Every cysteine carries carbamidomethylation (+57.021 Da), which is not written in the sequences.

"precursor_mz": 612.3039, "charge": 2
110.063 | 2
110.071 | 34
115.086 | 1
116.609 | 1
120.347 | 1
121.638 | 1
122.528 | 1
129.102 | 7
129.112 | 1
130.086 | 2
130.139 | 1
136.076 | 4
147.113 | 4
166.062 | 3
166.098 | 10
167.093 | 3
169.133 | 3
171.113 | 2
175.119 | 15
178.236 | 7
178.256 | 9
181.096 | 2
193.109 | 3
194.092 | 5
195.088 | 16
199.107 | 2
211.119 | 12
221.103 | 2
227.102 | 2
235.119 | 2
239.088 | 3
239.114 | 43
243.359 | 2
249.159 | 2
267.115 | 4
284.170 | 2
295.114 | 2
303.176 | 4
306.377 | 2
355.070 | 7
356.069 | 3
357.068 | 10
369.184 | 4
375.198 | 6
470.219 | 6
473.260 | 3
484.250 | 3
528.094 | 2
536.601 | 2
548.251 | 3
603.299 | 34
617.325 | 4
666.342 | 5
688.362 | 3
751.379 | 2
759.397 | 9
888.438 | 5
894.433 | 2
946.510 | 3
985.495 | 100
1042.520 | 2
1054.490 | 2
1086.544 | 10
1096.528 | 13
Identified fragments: 110.071 is H immonium, 171.113 is internal TP-CO, 175.119 is y1, 181.096 is internal TP-H2O, 199.107 is internal TP, 211.119 is a2, 221.103 is b2-H2O, 227.102 is internal PE, 239.114 is b2, 375.198 is y3, 484.250 is y9-H2O++, 603.299 is prec-H2O++, 617.325 is y5, 688.362 is y6, 759.397 is y7, 888.438 is y8, 985.495 is y9, 1086.544 is y10
First choice: HTPEAALEAER - 0.99
Theoretical neutral mass: 1222.5942 Da
Precursor error: -0.8 ppm
Intensity explained: 62%
Cleavages seen: 8 of 10
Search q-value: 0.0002
Neutral mass: 1222.593 Da
Peptide ends: one end was not made by the enzyme
Order taken from the database: L7-E8, A9-E10

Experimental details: This one is from Moorella thermoacetica ATCC 39073. Conditions of this sample: strain: ATCC 39073. Proteins were digested with trypsin. Fragment spectra were generated by HCD and measured on Orbitrap Fusion Lumos.